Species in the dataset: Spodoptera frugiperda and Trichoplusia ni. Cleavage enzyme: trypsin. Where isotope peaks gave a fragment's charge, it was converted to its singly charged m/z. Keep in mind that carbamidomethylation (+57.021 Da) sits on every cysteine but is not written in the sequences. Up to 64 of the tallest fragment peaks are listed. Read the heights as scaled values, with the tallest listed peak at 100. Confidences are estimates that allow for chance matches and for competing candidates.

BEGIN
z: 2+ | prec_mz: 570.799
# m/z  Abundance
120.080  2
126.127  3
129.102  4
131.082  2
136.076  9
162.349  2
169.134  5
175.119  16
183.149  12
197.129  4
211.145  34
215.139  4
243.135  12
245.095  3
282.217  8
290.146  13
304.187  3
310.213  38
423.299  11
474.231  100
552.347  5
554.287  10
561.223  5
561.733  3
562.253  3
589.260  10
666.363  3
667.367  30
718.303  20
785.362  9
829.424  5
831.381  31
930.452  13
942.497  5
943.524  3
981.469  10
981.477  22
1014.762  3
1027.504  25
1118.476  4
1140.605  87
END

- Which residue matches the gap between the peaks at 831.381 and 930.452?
  Observed 99.071, residue mass 99.068, matched to valine (V).

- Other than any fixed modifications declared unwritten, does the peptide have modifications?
  No, nothing to report.

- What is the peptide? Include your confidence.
  IPVSPIEDDR (firm)

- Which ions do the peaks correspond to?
  175.119 [y_1], 183.149 [a_2], 211.145 [b_2], 282.217 [a_3], 290.146 [y_2], 310.213 [b_3], 831.381 [y_7], 930.452 [y_8], 1027.504 [y_9]

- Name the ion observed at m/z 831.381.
  m/z 831.381 corresponds to y_7, i.e. the last 7 residues (SPIEDDR), charge 1+.

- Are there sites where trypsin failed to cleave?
  None were missed.

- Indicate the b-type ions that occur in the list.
  b2 and b3.

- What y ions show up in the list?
  y1, y2, y7, y8 and y9.